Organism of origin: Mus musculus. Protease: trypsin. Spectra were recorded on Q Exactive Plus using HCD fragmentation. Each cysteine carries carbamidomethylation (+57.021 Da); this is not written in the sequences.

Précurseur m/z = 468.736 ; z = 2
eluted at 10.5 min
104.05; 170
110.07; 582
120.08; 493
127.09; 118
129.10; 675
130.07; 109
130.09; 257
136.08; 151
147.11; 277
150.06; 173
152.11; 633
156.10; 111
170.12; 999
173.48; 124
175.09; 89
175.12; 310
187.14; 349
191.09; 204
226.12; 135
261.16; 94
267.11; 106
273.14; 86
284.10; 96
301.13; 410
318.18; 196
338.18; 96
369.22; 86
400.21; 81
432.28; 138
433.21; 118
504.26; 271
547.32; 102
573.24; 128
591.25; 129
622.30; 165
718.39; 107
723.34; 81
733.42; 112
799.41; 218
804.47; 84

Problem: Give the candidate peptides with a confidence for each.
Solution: M(ox)AK(hib)WGNK (good)

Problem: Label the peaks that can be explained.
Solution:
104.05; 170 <immonium M>
110.07; 582 <n/a>
120.08; 493 <n/a>
127.09; 118 <n/a>
129.10; 675 <y(1)-H2O>
130.07; 109 <n/a>
130.09; 257 <y(1)-NH3>
136.08; 151 <n/a>
147.11; 277 <y(1)>
150.06; 173 <n/a>
152.11; 633 <n/a>
156.10; 111 <n/a>
170.12; 999 <n/a>
173.48; 124 <n/a>
175.09; 89 <n/a>
175.12; 310 <n/a>
187.14; 349 <n/a>
191.09; 204 <a(2)>
226.12; 135 <n/a>
261.16; 94 <y(2)>
267.11; 106 <n/a>
273.14; 86 <n/a>
284.10; 96 <n/a>
301.13; 410 <n/a>
318.18; 196 <y(3)>
338.18; 96 <n/a>
369.22; 86 <b(3)-CH4SO>
400.21; 81 <n/a>
432.28; 138 <n/a>
433.21; 118 <b(3)>
504.26; 271 <y(4)>
547.32; 102 <n/a>
573.24; 128 <n/a>
591.25; 129 <n/a>
622.30; 165 <n/a>
718.39; 107 <y(5)>
723.34; 81 <n/a>
733.42; 112 <n/a>
799.41; 218 <n/a>
804.47; 84 <n/a>